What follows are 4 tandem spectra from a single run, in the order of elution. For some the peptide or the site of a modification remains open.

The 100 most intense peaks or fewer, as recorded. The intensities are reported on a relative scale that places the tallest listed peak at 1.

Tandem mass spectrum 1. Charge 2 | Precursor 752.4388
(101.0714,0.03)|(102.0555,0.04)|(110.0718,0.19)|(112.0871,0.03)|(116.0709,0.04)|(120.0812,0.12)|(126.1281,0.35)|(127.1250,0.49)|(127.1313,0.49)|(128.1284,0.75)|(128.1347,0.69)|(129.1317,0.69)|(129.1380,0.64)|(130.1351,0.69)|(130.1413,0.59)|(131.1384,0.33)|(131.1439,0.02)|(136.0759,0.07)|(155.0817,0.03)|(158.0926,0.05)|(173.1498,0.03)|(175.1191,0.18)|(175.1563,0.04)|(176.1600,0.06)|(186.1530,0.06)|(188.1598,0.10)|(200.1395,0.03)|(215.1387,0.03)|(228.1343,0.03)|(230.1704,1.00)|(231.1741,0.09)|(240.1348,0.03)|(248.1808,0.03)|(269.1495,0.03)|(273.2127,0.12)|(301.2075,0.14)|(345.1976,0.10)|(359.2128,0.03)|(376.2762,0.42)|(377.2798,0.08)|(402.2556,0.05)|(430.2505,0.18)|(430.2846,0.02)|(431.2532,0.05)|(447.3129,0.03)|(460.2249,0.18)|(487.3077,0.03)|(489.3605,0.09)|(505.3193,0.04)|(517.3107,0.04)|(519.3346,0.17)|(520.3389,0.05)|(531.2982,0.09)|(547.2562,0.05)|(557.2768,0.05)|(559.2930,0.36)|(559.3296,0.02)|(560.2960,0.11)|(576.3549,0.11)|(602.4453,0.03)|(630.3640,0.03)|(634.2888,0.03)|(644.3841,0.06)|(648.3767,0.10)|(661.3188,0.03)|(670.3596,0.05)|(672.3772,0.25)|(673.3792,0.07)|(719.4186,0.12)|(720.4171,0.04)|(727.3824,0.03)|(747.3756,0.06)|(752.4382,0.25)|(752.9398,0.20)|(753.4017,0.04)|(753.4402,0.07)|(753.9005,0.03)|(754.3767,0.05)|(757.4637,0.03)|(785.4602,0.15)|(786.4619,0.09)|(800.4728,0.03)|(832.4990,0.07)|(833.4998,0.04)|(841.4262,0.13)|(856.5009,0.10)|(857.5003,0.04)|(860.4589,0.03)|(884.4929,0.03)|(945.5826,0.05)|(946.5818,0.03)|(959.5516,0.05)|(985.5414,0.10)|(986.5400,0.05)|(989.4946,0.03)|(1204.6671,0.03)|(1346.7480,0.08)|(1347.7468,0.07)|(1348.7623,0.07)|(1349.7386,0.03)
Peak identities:
376.2762: y1
519.3346: y2
648.3767: y3
719.4186: y4
832.4990: y5
945.5826: y6
301.2075: b1
430.2505: b2
559.2930: b3
672.3772: b4
785.4602: b5
856.5009: b6
985.5414: b7
630.3640: y3-H2O
273.2127: a1
402.2556: a2
531.2982: a3
644.3841: a4
757.4637: a5
752.4382: prec²⁺
102.0555: immonium E
230.1704: tag ion
126.1281: reporter ion
127.1250: reporter ion
127.1313: reporter ion
128.1284: reporter ion
128.1347: reporter ion
129.1317: reporter ion
129.1380: reporter ion
130.1351: reporter ion
130.1413: reporter ion
131.1384: reporter ion
131.1439: reporter ion
231.1741: tag ion isotope
377.2798: y1 isotope
431.2532: b2 isotope
520.3389: y2 isotope
560.2960: b3 isotope
673.3792: b4 isotope
720.4171: y4 isotope
752.9398: prec²⁺ isotope
753.4402: prec²⁺ 2nd isotope
786.4619: b5 isotope
833.4998: y5 isotope
857.5003: b6 isotope
946.5818: y6 isotope
986.5400: b7 isotope
Candidates:
#1 (tmt)-AEELLAEE(me)K(tmt): probable
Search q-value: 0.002
From protein: Dynamin-1-like protein (Dnm1l, Q8K1M6)

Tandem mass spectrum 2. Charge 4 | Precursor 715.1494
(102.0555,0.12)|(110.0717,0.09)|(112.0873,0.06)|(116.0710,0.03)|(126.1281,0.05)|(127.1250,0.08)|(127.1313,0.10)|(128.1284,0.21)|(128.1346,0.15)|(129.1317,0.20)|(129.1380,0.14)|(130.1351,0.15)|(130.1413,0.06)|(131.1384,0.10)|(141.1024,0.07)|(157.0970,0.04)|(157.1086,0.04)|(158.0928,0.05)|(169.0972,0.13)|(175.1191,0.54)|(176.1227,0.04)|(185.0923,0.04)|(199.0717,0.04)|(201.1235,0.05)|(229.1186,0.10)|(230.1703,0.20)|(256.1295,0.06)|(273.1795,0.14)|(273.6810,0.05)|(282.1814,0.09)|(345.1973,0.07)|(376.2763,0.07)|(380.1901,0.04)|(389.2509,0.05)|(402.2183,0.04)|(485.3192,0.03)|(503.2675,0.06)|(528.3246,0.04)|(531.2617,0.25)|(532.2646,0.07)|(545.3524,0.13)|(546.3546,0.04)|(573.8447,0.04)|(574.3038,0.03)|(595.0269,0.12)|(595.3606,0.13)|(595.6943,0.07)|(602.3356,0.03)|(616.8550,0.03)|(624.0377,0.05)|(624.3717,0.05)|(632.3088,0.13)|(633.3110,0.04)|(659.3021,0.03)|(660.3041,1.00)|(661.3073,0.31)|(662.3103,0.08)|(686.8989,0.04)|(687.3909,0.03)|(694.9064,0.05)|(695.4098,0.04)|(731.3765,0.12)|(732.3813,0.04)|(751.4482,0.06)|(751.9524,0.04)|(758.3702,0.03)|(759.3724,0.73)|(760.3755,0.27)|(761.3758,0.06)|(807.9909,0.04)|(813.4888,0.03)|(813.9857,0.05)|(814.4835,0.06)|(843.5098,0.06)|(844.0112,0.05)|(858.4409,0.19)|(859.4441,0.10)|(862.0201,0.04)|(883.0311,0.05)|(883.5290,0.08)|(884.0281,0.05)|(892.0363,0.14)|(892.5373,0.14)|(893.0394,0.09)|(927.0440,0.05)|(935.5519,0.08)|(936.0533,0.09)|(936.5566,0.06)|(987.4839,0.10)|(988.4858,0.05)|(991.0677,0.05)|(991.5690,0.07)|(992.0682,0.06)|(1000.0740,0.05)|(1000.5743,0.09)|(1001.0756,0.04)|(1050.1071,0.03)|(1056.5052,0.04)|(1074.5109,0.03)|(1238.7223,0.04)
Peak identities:
175.1191: y1
545.3524: y4
273.1795: y4²⁺
573.8447: y7²⁺
694.9064: y9²⁺
751.4482: y10²⁺
807.9909: y11²⁺
843.5098: y12²⁺
892.0363: y13²⁺
595.0269: y13³⁺
935.5519: y14²⁺
624.0377: y14³⁺
1000.0740: y15²⁺
345.1973: b1
402.2183: b2
531.2617: b3
660.3041: b4
759.3724: b5
858.4409: b6
987.4839: b7
1074.5109: b8
157.1086: y1-H2O
158.0928: y1-NH3
528.3246: y4-NH3
883.0311: y13-H2O²⁺
883.5290: y13-NH3²⁺
927.0440: y14-NH3²⁺
991.0677: y15-H2O²⁺
991.5690: y15-NH3²⁺
1056.5052: b8-H2O
503.2675: a3
632.3088: a4
731.3765: a5
141.1024: int PA-CO
157.0970: int SP-CO
169.0972: int PA
185.0923: int SP
201.1235: int EV-CO
229.1186: int EV
256.1295: int SPA
282.1814: int PAL
602.3356: int K(tmt)ED
102.0555: immonium E
112.0873: immonium R-NH3
230.1703: tag ion
126.1281: reporter ion
127.1250: reporter ion
127.1313: reporter ion
128.1284: reporter ion
128.1346: reporter ion
129.1317: reporter ion
129.1380: reporter ion
130.1351: reporter ion
130.1413: reporter ion
131.1384: reporter ion
176.1227: y1 isotope
273.6810: y4²⁺ isotope
532.2646: b3 isotope
546.3546: y4 isotope
595.3606: y13³⁺ isotope
595.6943: y13³⁺ 2nd isotope
624.3717: y14³⁺ isotope
633.3110: a4 isotope
661.3073: b4 isotope
662.3103: b4 2nd isotope
695.4098: y9²⁺ isotope
732.3813: a5 isotope
751.9524: y10²⁺ isotope
760.3755: b5 isotope
761.3758: b5 2nd isotope
844.0112: y12²⁺ isotope
859.4441: b6 isotope
884.0281: y13-NH3²⁺ isotope
892.5373: y13²⁺ isotope
893.0394: y13²⁺ 2nd isotope
936.0533: y14²⁺ isotope
936.5566: y14²⁺ 2nd isotope
988.4858: b7 isotope
992.0682: y15-NH3²⁺ isotope
1000.5743: y15²⁺ isotope
1001.0756: y15²⁺ 2nd isotope
Candidates:
#1 (tmt)-DGEEVVESPALLLEK(tmt)EDTIRR selected as M+1: confident
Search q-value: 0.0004

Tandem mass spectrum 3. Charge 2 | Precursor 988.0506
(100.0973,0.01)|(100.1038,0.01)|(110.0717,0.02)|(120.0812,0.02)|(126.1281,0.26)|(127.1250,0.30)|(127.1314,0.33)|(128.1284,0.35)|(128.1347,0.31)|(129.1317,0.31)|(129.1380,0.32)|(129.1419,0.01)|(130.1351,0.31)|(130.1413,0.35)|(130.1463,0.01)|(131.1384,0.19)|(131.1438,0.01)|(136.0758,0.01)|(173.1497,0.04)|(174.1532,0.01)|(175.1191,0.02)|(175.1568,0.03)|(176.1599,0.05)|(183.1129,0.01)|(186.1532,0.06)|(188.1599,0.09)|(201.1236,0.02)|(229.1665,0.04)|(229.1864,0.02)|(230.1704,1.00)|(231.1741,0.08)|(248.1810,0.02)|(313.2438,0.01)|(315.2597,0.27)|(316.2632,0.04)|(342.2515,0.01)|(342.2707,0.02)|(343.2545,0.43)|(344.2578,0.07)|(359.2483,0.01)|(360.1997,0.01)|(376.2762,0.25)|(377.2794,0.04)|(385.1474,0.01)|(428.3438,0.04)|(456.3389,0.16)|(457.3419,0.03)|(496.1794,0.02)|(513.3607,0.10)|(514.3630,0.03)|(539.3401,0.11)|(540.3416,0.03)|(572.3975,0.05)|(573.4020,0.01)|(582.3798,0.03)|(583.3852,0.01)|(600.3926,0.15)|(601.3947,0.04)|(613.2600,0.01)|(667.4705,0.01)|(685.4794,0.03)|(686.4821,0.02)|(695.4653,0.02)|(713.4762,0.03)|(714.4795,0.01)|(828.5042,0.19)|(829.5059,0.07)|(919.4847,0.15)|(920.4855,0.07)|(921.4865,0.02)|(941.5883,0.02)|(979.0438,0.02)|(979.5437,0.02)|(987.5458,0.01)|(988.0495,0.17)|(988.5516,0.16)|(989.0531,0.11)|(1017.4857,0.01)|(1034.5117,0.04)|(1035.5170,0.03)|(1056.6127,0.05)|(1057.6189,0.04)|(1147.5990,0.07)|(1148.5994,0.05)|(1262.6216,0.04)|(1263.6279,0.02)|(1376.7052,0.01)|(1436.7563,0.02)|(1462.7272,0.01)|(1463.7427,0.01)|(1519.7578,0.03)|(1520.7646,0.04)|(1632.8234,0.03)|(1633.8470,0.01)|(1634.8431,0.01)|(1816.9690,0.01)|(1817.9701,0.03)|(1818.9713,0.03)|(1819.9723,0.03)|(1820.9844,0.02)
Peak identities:
376.2762: y1
539.3401: y2
919.4847: y5
1034.5117: y6
1147.5990: y7
1262.6216: y8
1462.7272: y10
1519.7578: y11
343.2545: b1
456.3389: b2
513.3607: b3
600.3926: b4
713.4762: b5
828.5042: b6
941.5883: b7
1056.6127: b8
1436.7563: b11
359.2483: y1-NH3
1017.4857: y6-NH3
582.3798: b4-H2O
695.4653: b5-H2O
315.2597: a1
428.3438: a2
572.3975: a4
685.4794: a5
979.0438: prec-H2O²⁺
988.0495: prec²⁺
183.1129: int SL-H2O
201.1236: int SL
496.1794: int DHNQ(deam)
110.0717: immonium H
136.0758: immonium Y
230.1704: tag ion
126.1281: reporter ion
127.1250: reporter ion
127.1314: reporter ion
128.1284: reporter ion
128.1347: reporter ion
129.1317: reporter ion
129.1380: reporter ion
129.1419: reporter ion
130.1351: reporter ion
130.1413: reporter ion
130.1463: reporter ion
131.1384: reporter ion
131.1438: reporter ion
231.1741: tag ion isotope
316.2632: a1 isotope
344.2578: b1 isotope
377.2794: y1 isotope
457.3419: b2 isotope
514.3630: b3 isotope
540.3416: y2 isotope
573.4020: a4 isotope
583.3852: b4-H2O isotope
601.3947: b4 isotope
686.4821: a5 isotope
714.4795: b5 isotope
829.5059: b6 isotope
920.4855: y5 isotope
921.4865: y5 2nd isotope
979.5437: prec-H2O²⁺ isotope
988.5516: prec²⁺ isotope
989.0531: prec²⁺ 2nd isotope
1035.5170: y6 isotope
1057.6189: b8 isotope
1148.5994: y7 isotope
1263.6279: y8 isotope
1463.7427: y10 isotope
1520.7646: y11 isotope
Candidates:
#1 (tmt)-LLGSLDIDHNQ(deam)YK(tmt): likely
#2 (tmt)-LLGSLDIDHN(deam)QYK(tmt): unlikely
Too few site-determining ions to place the modification firmly.

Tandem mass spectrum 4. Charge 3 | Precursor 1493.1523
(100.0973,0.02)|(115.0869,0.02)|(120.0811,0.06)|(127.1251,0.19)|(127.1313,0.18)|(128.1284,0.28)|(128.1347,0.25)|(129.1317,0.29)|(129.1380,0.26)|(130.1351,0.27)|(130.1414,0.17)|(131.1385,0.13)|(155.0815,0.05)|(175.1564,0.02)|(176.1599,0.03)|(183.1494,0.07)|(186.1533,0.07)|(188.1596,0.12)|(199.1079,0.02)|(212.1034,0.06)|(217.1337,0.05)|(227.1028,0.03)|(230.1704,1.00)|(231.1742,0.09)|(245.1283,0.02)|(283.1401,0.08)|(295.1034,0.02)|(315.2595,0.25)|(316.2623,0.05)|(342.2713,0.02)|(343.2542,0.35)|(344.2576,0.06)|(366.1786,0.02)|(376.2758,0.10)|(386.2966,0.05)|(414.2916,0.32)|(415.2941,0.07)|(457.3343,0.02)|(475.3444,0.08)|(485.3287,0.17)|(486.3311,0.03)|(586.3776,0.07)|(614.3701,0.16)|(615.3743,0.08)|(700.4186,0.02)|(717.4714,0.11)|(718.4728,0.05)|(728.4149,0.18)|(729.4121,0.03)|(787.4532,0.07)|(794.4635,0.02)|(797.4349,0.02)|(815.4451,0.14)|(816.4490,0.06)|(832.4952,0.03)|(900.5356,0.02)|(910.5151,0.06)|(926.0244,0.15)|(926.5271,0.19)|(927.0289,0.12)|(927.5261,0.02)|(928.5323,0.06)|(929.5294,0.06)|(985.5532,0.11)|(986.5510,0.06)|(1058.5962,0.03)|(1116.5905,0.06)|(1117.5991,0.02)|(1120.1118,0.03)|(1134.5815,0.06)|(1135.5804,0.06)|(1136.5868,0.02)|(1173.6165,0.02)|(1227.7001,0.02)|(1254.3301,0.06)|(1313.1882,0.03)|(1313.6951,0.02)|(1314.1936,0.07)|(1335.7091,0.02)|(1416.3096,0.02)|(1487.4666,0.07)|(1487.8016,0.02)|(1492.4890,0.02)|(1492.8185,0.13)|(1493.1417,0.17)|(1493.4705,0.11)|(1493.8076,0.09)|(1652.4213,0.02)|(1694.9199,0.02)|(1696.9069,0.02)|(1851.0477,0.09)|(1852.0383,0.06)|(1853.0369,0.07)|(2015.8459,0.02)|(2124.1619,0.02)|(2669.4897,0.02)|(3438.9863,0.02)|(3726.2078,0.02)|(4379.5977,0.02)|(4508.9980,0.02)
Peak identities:
376.2758: y1
475.3444: y2
717.4714: y4
832.4952: y5
1058.5962: y7
1851.0477: y14
926.0244: y14²⁺
343.2542: b1
414.2916: b2
485.3287: b3
614.3701: b4
728.4149: b5
815.4451: b6
928.5323: b7
985.5532: b8
1116.5905: b9
1173.6165: b10
1313.1882: b23²⁺
586.3776: y3-H2O
797.4349: b6-H2O
910.5151: b7-H2O
315.2595: a1
386.2966: a2
457.3343: a3
700.4186: a5
787.4532: a6
900.5356: a7
1492.4890: prec³⁺
155.0815: int GP
199.1079: int TP
212.1034: int PN
217.1337: int PF-CO
227.1028: int PE
245.1283: int PF
283.1401: int PNA
120.0811: immonium F
230.1704: tag ion
127.1251: reporter ion
127.1313: reporter ion
128.1284: reporter ion
128.1347: reporter ion
129.1317: reporter ion
129.1380: reporter ion
130.1351: reporter ion
130.1414: reporter ion
131.1385: reporter ion
231.1742: tag ion isotope
316.2623: a1 isotope
344.2576: b1 isotope
415.2941: b2 isotope
486.3311: b3 isotope
615.3743: b4 isotope
718.4728: y4 isotope
729.4121: b5 isotope
816.4490: b6 isotope
926.5271: y14²⁺ isotope
927.0289: y14²⁺ 2nd isotope
927.5261: y14²⁺ 3rd isotope
929.5294: b7 isotope
986.5510: b8 isotope
1117.5991: b9 isotope
1313.6951: b23²⁺ isotope
1314.1936: b23²⁺ 2nd isotope
1492.8185: prec³⁺ isotope
1493.1417: prec³⁺ 2nd isotope
1493.4705: prec³⁺ 3rd isotope
1852.0383: y14 isotope
1853.0369: y14 2nd isotope
Candidates:
#1 (tmt)-IAAENSIGMGPFVETPNALVIRDPITVPERPEDLEVK(tmt) selected as M+2: probable
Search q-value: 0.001
From protein: Titin (Ttn, A2ASS6)

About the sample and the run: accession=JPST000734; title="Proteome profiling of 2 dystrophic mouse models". Derived from Mus musculus. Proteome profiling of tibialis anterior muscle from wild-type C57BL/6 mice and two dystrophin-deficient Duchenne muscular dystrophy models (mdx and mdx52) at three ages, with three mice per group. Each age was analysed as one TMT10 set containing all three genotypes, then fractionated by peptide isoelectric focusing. Experimental condition: strain: C57BL/6 background; material: tibialis anterior muscle; health: mixed: healthy and Duchenne muscular dystrophy models; time: 16 weeks of age; multiplexed genotypes: wild type, mdx, mdx52 (3 mice each); fraction: IEF fraction 32. Cleaved with trypsin. Precursors were fragmented using HCD; instrument: Q Exactive.